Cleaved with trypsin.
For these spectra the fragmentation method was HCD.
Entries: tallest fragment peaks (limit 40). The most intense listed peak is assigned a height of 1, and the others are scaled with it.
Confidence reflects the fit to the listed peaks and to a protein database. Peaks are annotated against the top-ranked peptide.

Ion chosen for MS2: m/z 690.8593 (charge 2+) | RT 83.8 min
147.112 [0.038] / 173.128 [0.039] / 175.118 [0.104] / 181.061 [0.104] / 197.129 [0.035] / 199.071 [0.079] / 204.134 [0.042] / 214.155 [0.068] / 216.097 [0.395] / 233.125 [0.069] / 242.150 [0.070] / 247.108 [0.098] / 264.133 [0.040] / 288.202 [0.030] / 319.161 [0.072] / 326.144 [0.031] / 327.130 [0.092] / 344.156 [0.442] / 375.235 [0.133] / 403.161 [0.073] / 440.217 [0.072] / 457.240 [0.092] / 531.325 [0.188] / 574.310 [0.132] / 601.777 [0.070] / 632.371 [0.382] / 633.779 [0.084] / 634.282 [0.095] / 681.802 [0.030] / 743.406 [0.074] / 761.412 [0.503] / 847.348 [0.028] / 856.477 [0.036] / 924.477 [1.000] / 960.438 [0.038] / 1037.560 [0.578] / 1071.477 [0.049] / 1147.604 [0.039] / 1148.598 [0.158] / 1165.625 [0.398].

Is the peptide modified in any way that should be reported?
No reportable modification.

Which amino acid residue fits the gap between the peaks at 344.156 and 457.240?
A residue mass of 113.084, that of leucine or isoleucine (L/I), matches the observed gap of 113.084.

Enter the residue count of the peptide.
12 amino acid residues.

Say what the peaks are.
ion	m/z
y1+ +R	175.12
y2+ +L	288.20
y3+ +S	375.24
y5+ +GV	531.33
y6+ +T	632.37
y7+ +E	761.41
y8+ +Y	924.48
y9+ +L	1037.56
y10+ +Q	1165.63
b2+ +SQ	216.10
b3+ +Q	344.16
b4+ +L	457.24
y7-H2O+	743.41
y10-H2O+	1147.60
y10-NH3+	1148.60
y10-H2O++	574.31
b2-NH3+	199.07
b3-H2O+	326.14
b3-NH3+	327.13
b4-NH3+	440.22
int(QL-CO)	214.16
int(QL)	242.15

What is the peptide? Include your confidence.
SQQLYETGVSLR - 0.99

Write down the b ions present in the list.
b2, b3 and b4.

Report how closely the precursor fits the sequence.
Compared with the calculated m/z (690.8595), the error amounts to -0.3 ppm.

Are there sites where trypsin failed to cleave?
No site was missed.

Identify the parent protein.
Tetratricopeptide repeat protein (B9G79_18020, A0A1Z3NCX8, Bdellovibrio bacteriovorus), residues 88 to 99.